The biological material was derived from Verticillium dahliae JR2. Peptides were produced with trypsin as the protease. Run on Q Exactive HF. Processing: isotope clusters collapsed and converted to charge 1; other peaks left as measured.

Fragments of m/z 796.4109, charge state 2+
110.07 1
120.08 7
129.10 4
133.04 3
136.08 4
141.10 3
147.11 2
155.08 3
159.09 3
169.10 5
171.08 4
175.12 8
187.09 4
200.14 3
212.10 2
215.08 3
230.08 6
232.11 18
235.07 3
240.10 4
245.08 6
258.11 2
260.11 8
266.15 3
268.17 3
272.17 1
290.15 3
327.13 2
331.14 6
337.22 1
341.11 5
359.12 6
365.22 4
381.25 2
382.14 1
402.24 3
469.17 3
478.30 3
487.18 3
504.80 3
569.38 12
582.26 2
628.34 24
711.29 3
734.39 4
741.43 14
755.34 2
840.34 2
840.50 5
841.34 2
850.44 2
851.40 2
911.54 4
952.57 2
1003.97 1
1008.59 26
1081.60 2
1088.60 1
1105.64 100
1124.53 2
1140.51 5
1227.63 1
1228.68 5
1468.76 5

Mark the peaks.
175.12 [y1 +R], 402.24 [y4 +GAV], 628.34 [y6 +PE], 741.43 [y7 +L], 840.50 [y8 +V], 911.54 [y9 +A], 1008.59 [y10 +P], 504.80 [y10²⁺], 1105.64 [y11 +P], 230.08 [b3 +GGD], 359.12 [b4 +E], 487.18 [b5 +Q], 851.40 [b9], 1088.60 [y11-NH3], 341.11 [b4-H2O], 469.17 [b5-H2O], 141.10 [int PA-CO], 169.10 [int PA], 240.10 [int EQ-H2O], 245.08 [int DE], 258.11 [int EQ], 266.15 [int PPA], 268.17 [int PAV], 365.22 [int PPAV], 381.25 [int PAVL], 478.30 [int PPAVL]

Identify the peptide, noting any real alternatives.
GGDEQPPAVLPEGAVR
Match probability: 99%

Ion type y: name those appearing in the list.
y1, y4, y6, y7, y8, y9, y10 and y11.